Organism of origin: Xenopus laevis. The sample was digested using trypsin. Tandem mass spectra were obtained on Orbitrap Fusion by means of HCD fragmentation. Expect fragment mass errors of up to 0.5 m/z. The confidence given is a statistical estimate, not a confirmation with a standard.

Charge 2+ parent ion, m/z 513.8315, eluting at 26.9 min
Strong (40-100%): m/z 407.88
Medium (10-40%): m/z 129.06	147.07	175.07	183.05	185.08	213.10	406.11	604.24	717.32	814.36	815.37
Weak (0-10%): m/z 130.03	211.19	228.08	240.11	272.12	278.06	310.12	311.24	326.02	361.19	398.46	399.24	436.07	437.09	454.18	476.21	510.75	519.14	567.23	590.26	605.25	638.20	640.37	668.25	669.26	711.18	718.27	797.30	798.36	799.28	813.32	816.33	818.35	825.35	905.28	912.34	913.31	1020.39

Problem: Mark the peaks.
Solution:
129.06 → y1-H2O
147.07 → y1
185.08 → a2
213.10 → b2
310.12 → b3
361.19 → y3
407.88 → y7²⁺
476.21 → y4
604.24 → y5
605.25 → y5 13C
717.32 → y6
718.27 → y6 13C
797.30 → y7-NH3
814.36 → y7
815.37 → y7 13C

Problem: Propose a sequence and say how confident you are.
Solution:
- LVPLKDTIK	almost certain

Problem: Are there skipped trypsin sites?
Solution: The number of missed sites is 1: after K5.